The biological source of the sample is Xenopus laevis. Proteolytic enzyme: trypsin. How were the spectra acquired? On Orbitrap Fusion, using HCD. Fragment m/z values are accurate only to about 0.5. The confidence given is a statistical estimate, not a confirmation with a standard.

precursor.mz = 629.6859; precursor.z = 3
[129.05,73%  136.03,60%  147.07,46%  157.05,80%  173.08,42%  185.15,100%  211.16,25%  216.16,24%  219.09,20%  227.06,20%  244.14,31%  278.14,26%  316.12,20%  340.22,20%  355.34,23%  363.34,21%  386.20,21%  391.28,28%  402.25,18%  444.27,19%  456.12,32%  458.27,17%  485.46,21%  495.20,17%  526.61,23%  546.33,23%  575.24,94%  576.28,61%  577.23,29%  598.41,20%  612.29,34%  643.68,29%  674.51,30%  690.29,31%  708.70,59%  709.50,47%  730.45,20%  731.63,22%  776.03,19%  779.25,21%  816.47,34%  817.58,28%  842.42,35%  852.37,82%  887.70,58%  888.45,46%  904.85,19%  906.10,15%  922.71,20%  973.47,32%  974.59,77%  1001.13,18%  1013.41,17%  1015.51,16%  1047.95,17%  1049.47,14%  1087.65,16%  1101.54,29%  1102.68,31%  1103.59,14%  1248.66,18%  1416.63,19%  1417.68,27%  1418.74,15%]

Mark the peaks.
y1-18 at 129.05, y1 at 147.07, a2 at 157.05, b2 at 185.15, y2 at 278.14, y3 at 391.28, y7(2+) at 402.25, y5 at 575.24, y13(2+) at 708.70, y15(2+) at 816.47, y16(2+) at 852.37, y17(2+) at 887.70, y9 at 973.47, y10 at 1101.54, y11 at 1248.66, y13 at 1416.63

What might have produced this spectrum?
IAATNPAFKGIDIPSLMK
Assignment confidence: confident

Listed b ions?
b2.

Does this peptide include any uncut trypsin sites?
1 missed, following K9.

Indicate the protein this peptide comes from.
Uncharacterized protein LOC108719050 isoform X1 (LOC108719050, A0A8J0VJH8), residues 198 to 215 (other genes whose proteins hold it: 1).

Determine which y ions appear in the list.
y1, y2, y3, y5, y7, y9, y10, y11, y13, y15, y16 and y17.